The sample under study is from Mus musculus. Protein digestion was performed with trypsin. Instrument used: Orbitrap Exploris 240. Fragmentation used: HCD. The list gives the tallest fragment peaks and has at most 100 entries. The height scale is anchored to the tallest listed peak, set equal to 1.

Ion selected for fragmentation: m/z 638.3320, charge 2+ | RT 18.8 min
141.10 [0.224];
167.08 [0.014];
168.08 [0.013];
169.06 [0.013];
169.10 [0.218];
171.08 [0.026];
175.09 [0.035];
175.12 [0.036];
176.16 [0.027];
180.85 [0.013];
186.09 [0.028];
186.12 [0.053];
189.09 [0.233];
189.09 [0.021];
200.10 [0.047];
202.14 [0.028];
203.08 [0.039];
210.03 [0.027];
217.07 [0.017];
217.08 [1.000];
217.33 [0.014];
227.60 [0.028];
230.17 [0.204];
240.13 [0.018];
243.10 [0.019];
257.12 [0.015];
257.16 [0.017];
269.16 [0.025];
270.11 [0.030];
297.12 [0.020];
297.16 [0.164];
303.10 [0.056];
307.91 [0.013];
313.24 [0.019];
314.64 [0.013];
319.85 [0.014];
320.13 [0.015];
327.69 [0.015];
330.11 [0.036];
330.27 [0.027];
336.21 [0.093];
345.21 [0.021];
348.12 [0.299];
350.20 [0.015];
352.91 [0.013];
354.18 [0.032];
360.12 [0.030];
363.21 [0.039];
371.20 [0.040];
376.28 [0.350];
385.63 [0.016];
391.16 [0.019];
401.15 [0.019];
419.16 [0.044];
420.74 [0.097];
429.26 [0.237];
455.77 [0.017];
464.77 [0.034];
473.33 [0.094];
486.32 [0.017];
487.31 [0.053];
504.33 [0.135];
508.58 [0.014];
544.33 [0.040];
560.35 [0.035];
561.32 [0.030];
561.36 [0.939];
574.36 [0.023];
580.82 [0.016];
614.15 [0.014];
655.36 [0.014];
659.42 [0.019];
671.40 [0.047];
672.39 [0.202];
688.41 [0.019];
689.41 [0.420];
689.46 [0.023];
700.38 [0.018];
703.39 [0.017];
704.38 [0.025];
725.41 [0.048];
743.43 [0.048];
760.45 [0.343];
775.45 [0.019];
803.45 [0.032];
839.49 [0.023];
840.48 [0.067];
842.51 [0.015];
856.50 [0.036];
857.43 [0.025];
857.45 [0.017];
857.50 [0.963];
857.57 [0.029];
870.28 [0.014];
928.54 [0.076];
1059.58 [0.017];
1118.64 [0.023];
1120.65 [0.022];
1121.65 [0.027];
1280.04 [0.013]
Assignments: AP-CO internal = 141.10 | AP internal = 169.10 | MA-CO internal = 175.09 | QG internal = 186.09 | a2 = 189.09 | AQ internal = 200.10 | MA internal = 203.08 | b2 = 217.08 | cleaved tag = 230.17 | APA internal = 240.13 | AQG internal = 257.12 | PAQ internal = 297.16 | a3 = 320.13 | b3-H2O = 330.11 | b3 = 348.12 | PAQG internal = 354.18 | y1 = 376.28 | a4 = 391.16 | b4-H2O = 401.15 | b4 = 419.16 | y6-NH3++ = 420.74 | y6++ = 429.26 | y7++ = 464.77 | y2-H2O = 486.32 | y2-NH3 = 487.31 | y2 = 504.33 | y3-NH3 = 544.33 | y3 = 561.36 | y4-H2O = 671.40 | y4-NH3 = 672.39 | y4 = 689.41 | y5-NH3 = 743.43 | y5 = 760.45 | y6-NH3 = 840.48 | y6 = 857.50 | y7 = 928.54 | y8 = 1059.58
Candidates:
1. SEMAPAQGQK(tmt) (0.99)
Modified residues: a TMT 6/10/11-plex tag on K10
Monoisotopic mass: 1274.6492 Da
Mass error: +0.2 ppm
Matched intensity: 81%
Bond coverage: 8 of 9
Protein: Ribosome-binding protein 1 (Rrbp1, Q99PL5)
Taxon: Mus musculus
Observed mass: 1274.649 Da